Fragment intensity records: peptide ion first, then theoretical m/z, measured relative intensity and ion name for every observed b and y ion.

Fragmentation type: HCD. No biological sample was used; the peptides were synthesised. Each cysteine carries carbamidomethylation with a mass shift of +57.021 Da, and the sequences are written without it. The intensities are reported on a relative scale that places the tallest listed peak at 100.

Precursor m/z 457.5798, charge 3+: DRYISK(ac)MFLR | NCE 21
BEGIN PEAKS
936.461 10 = b7
823.449 10 = y6
805.420 45 = b6
736.417 12 = y5
635.315 14 = b5
566.312 100 = y4
548.283 36 = b4
468.734 4 = b7 2+
435.271 79 = y3
435.199 12 = b3
412.228 16 = y6 2+
403.214 9 = b6 2+
368.712 16 = y5 2+
318.161 5 = b5 2+
288.203 21 = y2
283.660 11 = y4 2+
272.135 1 = b2
218.139 5 = y3 2+
175.119 6 = y1
END PEAKS

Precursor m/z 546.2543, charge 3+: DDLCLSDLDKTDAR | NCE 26
BEGIN PEAKS
1020.496 7 = y9
933.464 2 = y8
818.437 2 = y7
705.353 6 = y6
703.851 39 = y12 2+
647.309 100 = y11 2+
638.790 6 = b11 2+
590.326 4 = y5
567.293 57 = y10 2+
510.751 31 = y9 2+
504.176 2 = b4
467.235 1 = y8 2+
462.231 4 = y4
409.722 3 = y7 2+
344.145 7 = b3
246.156 24 = y2
231.061 16 = b2
175.119 1 = y1
END PEAKS

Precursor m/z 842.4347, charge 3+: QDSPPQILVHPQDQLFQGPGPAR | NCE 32
BEGIN PEAKS
1646.840 12 = y15
1547.771 31 = y14
1410.712 100 = y13
1313.660 8 = y12
1199.119 8 = y22 2+
1185.601 24 = y11
1141.606 24 = y21 2+
1098.090 62 = y20 2+
1070.574 28 = y10
1049.563 86 = y19 2+
1001.037 9 = y18 2+
942.516 16 = y9
937.008 28 = y17 2+
880.466 24 = y16 2+
829.432 39 = y8
774.389 29 = y14 2+
766.373 9 = b7
705.860 54 = y13 2+
682.363 25 = y7
554.305 45 = y6
525.230 9 = b5
497.283 17 = y5
343.209 6 = y3
331.125 27 = b3
244.093 44 = b2
175.119 17 = y1
END PEAKS

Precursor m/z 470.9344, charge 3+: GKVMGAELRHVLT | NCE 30
BEGIN PEAKS
1079.578 3 = b10
995.563 18 = y9
942.519 4 = b9
867.505 5 = y7
738.462 5 = y6
673.334 2 = b7
646.369 23 = b12 2+
625.378 5 = y5
613.340 31 = y11 2+
589.827 74 = b11 2+
563.805 29 = y10 2+
540.293 100 = b10 2+
498.285 11 = y9 2+
471.763 9 = b9 2+
469.277 2 = y4
416.233 6 = b4
285.192 15 = b3
237.131 3 = b5 2+
233.150 17 = y2
186.124 44 = b2
120.066 34 = y1
END PEAKS

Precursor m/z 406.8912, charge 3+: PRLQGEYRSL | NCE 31
BEGIN PEAKS
724.362 48 = y6
681.368 8 = b6
667.341 23 = y5
561.307 28 = y9 2+
552.325 25 = b5
544.286 6 = b9 2+
538.298 100 = y4
495.304 13 = b4
375.235 23 = y3
367.245 17 = b3
254.161 83 = b2
248.156 10 = b4 2+
219.134 7 = y2
132.102 10 = y1
127.584 3 = b2 2+
END PEAKS